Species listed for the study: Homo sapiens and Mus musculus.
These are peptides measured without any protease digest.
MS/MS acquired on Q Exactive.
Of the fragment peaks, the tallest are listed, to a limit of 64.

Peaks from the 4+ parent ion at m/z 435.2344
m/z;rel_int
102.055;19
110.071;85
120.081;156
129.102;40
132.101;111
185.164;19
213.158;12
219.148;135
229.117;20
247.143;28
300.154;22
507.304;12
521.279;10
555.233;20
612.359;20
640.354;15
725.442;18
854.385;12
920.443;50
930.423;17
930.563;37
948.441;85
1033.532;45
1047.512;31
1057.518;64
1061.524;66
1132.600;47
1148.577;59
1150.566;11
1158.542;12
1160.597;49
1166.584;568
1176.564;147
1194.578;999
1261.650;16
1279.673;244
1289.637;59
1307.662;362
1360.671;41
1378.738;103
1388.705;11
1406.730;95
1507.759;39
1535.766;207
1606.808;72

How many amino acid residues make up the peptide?
It has 15 residues.

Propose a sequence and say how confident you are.
FVKQHLC[Carbamidomethyl]GSHLVEAL
Conf.: 99%

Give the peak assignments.
mz,ion
102.055,E immonium
110.071,H immonium
120.081,F immonium
132.101,y1
185.164,internal-LV-CO
213.158,internal-LV
219.148,a2
229.117,internal-VE
247.143,b2
300.154,internal-VEA
507.304,internal-KQHL
612.359,a5
640.354,b5
1057.518,b9
1166.584,a10
1176.564,b10-H2O
1194.578,b10
1279.673,a11
1307.662,b11
1378.738,a12
1406.730,b12
1535.766,b13
1606.808,b14

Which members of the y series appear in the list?
y1.

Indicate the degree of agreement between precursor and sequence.
Error in ppm: +3.0 (calculated m/z 435.2331).

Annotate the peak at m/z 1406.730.
The peak at m/z 1406.730 is b12: the first 12 residues (FVKQHLCGSHLV), charge 1+.

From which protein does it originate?
Insulin-2 (Ins2, P01326, Mus musculus), residues 25 to 39.